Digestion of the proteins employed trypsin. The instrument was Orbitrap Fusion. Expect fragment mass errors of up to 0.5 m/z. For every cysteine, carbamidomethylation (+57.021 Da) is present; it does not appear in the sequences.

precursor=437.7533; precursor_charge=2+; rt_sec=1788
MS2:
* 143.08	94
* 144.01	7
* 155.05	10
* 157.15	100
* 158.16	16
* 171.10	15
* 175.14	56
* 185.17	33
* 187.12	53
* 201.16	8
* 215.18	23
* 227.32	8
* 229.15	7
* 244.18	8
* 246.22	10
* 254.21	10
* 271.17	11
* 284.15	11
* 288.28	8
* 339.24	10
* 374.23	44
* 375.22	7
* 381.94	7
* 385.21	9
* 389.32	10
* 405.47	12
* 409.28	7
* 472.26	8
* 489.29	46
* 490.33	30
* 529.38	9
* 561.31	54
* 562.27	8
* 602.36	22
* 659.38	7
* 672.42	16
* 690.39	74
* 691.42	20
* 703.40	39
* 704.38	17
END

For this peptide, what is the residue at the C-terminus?
Arginine, symbol R.

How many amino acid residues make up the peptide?
Number of residues: 8.

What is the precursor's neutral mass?
Applying (m/z − 1.00728) × 2 yields 873.492 Da.

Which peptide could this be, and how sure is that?
ALEATTLR, probability 99%

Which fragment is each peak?
a2+ or y1-H2O+ 157.15 | y1+ 175.14 | b2+ 185.17 | y2-NH3+ 271.17 | y2+ 288.28 | b4+ 385.21 | y3+ 389.32 | y4-H2O+ 472.26 | y4+ 490.33 | y5+ 561.31 | y5+ isotope 562.27 | y6-H2O+ or a7+ 672.42 | y6+ 690.39 | y6+ isotope 691.42

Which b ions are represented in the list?
b2 and b4.

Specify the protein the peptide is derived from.
1,4-alpha-glucan branching enzyme (MSMEG_2349, A0QUV4), residues 96 to 103.